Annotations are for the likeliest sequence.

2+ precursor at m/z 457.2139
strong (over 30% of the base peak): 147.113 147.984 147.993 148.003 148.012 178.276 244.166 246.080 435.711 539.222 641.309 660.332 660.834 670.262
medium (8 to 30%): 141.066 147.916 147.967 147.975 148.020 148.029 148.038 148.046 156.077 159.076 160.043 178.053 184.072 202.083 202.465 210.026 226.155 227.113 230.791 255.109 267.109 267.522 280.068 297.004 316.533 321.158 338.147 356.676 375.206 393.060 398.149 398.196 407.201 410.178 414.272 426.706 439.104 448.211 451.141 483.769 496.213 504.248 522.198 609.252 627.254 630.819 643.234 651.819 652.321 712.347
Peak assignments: 147.11: y1 | 244.17: y2 | 375.21: y3 | 504.25: y4 | 641.31: y5 | 321.16: y5²⁺ | 712.35: y6 | 356.68: y6²⁺ | 407.20: y7²⁺ | 202.08: b2 | 410.18: b4 | 539.22: b5 | 670.26: b6 | 226.16: y2-H2O | 398.20: y7-H2O²⁺ | 184.07: b2-H2O | 255.11: b3-H2O | 448.21: precursor-H2O²⁺ | 338.15: internal AHE | 398.15: internal HEM
Possible identities: {"(+43.01)-GTAHEMPK": "favoured, 80%"}
Observed mass: 912.413 Da

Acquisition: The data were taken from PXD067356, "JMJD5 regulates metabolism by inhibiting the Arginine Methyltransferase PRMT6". Organisms in this study: Homo sapiens and Mus musculus. Proteins were subjected to digestion with trypsin. Instrument = Orbitrap Fusion Lumos; fragmentation = HCD.